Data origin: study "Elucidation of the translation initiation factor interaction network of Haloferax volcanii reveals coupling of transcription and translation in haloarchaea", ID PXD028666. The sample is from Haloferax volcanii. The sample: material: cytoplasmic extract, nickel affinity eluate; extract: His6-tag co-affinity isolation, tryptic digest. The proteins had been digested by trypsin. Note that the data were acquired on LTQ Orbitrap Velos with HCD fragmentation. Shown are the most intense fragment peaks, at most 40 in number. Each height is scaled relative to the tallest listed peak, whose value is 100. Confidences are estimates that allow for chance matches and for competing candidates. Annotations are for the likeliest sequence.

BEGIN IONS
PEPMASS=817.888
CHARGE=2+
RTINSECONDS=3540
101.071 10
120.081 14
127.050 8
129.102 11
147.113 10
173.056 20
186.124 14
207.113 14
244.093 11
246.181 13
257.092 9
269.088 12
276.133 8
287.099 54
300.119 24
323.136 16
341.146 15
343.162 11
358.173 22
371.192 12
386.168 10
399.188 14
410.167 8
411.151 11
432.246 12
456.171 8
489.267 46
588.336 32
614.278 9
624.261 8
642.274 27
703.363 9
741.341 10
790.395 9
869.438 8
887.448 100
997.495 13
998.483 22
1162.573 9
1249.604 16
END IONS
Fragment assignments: 147.113: y1, 246.181: y2, 432.246: y4, 489.267: y5, 588.336: y6, 703.363: y7, 790.395: y8, 887.448: y9, 1162.573: y11, 1249.604: y12, 173.056: b2, 287.099: b3, 386.168: b4, 129.102: y1-18, 869.438: y9-18, 997.495: y10-18, 998.483: y10-17, 269.088: b3-18, 456.171: b5-17, 358.173: a4, 244.093: int. GGE, 276.133: int. FQ, 300.119: int. PSD, 343.162: int. VGGE, 399.188: int. PSDV, 101.071: Imm-Q, 120.081: Imm-F
Assignment: GDNVSFQPSDVGGEVK
Conf.: very strong, 99%
Modifications: none | Share of listed intensity explained: 76% | Bond coverage: 12 of 15 | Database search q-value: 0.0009 | Cleavage: one end was not made by the enzyme